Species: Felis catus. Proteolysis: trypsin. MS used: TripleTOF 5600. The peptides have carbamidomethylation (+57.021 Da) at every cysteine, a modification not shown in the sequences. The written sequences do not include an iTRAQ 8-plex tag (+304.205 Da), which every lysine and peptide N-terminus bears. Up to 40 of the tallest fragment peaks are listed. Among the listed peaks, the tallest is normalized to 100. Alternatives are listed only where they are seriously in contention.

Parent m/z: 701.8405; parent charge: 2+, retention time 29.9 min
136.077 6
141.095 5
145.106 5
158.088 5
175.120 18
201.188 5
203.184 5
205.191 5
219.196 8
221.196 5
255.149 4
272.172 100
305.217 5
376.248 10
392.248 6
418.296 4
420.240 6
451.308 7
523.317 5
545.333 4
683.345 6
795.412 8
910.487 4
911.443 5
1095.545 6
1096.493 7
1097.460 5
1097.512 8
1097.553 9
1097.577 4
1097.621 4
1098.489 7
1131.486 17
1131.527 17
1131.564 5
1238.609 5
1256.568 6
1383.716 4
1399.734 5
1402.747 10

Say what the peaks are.
y1 = 175.12, y2-17 = 255.15, y2 = 272.17, b1 = 376.25, b2 = 523.32, b3 = 683.35, b7 = 1131.53

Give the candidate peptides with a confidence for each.
AFCGFEDPR [99%]